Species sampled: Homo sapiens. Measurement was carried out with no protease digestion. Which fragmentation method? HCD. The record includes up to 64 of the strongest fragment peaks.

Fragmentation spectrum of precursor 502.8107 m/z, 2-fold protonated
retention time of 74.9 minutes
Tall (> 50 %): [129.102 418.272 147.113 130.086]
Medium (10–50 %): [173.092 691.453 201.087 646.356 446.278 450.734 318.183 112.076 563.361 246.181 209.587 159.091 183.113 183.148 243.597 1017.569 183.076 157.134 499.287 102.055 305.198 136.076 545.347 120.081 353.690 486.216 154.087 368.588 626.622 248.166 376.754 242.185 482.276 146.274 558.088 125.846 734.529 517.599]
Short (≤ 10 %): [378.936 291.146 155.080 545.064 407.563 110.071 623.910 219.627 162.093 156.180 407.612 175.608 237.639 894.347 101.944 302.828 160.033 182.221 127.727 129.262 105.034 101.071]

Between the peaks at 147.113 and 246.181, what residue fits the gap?
Gap: 99.068 | Match: valine (V) | Residue mass: 99.068

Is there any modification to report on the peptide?
None to report.

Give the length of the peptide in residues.
9 residues long.

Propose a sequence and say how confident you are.
EAIKGFLVK (99%)

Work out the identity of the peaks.
102.055 → a1
120.081 → immonium F
129.102 → y1-H2O
130.086 → y1-NH3
147.113 → y1
173.092 → a2
183.076 → b2-H2O
201.087 → b2
246.181 → y2
318.183 → int(GFL)
446.278 → int(IKGF)
499.287 → b5
563.361 → y5
646.356 → b6
691.453 → y6

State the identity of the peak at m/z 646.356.
The signal at m/z 646.356 corresponds to b6, namely the first 6 residues (EAIKGF), charge 1+.

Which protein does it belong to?
Receptor-type tyrosine-protein kinase FLT3 (FLT3, P36888), residues 505 to 513.

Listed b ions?
b2, b5 and b6.

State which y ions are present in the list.
y1, y2, y5 and y6.